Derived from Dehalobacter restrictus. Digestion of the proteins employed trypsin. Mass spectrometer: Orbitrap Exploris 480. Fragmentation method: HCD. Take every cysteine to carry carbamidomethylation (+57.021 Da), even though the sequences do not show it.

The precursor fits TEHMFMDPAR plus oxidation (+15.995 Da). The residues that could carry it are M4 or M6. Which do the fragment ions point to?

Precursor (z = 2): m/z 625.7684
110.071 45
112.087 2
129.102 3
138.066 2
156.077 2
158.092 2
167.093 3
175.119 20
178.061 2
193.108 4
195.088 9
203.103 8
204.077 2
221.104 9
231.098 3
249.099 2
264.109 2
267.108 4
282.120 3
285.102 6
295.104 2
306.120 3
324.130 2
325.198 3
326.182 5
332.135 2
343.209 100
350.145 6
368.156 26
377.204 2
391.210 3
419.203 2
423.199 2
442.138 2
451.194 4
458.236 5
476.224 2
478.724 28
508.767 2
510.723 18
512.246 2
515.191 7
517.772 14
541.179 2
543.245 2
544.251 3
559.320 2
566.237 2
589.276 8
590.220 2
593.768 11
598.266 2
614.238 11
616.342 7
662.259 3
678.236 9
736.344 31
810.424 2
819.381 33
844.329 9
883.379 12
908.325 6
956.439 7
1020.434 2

Putting the modification on M4 matches b4 at 515.191, y5 at 589.276 and y6 at 736.344; putting it on M6 does not. The position is M4, as in TEHM[Oxidation]FMDPAR.

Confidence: 0.99
Ion assignments: 110.071 is imm. H, 112.087 is imm. R-NH3, 158.092 is y1-NH3, 175.119 is y1, 203.103 is a2, 231.098 is b2, 249.099 is internal EH-H2O, 267.108 is internal EH, 285.102 is internal HM[Oxidation], 325.198 is y3-H2O, 326.182 is y3-NH3, 343.209 is y3, 350.145 is b3-H2O, 368.156 is b3, 451.194 is b4-CH4SO, 458.236 is y4, 478.724 is y8-CH4SO^2+, 510.723 is y8^2+, 515.191 is b4, 541.179 is internal M[Oxidation]FMD, 566.237 is y9-H2O^2+, 589.276 is y5, 593.768 is parent-CH4SO^2+, 662.259 is b5, 736.344 is y6, 819.381 is y7-CH4SO, 844.329 is b7-CH4SO, 883.379 is y7, 908.325 is b7, 956.439 is y8-CH4SO, 1020.434 is y8